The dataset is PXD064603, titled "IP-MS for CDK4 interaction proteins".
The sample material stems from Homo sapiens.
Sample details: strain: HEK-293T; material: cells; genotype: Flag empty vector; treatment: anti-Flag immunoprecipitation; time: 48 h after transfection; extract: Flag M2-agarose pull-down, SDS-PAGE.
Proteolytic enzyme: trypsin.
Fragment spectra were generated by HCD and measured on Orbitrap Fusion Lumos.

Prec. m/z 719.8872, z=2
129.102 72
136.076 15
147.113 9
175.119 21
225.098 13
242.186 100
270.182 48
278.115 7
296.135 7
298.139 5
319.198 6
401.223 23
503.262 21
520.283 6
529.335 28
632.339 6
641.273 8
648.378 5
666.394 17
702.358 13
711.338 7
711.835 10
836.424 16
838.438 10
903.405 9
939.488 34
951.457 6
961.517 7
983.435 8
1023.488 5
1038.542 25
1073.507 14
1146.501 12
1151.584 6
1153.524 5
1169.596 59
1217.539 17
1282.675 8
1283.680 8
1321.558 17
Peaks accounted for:
129.102: a1
147.113: y1
242.186: a2
270.182: b2
319.198: y3
401.223: b3
529.335: y5
648.378: y6-H2O
666.394: y6
838.438: y8
939.488: y9
1038.542: y10
1151.584: y11-H2O
1169.596: y11
1282.675: y12
1283.680: y12 isotope
Best candidate: (cam)-VIMVTGDHPITAK
Certainty: moderate
Precursor neutral mass: 1437.760 Da